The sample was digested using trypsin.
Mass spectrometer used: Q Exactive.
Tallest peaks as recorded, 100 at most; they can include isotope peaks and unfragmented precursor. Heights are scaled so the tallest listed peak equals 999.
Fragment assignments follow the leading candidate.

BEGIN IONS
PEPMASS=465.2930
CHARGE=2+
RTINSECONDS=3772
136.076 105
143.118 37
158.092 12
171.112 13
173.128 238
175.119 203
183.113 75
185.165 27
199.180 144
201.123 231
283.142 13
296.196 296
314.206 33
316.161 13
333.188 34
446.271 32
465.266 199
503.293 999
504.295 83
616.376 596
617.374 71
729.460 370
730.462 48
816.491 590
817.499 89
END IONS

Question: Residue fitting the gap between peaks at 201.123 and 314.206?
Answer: The difference is 113.083, which corresponds to leucine or isoleucine (L/I), residue mass 113.084.

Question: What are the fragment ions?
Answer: 175.119 is y1, 333.188 is y3, 446.271 is y4, 503.293 is y5, 616.376 is y6, 729.460 is y7, 816.491 is y8, 201.123 is b2, 314.206 is b3, 158.092 is y1-NH3, 316.161 is y3-NH3, 183.113 is b2-H2O, 296.196 is b3-H2O, 173.128 is a2, 143.118 is internal IG-CO, 171.112 is internal IG, 504.295 is y5+i, 617.374 is y6+i, 730.462 is y7+i, 817.499 is y8+i

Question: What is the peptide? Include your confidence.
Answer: ISLIGLSAR (confidence 99%)

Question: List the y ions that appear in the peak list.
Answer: y1, y3, y4, y5, y6, y7 and y8.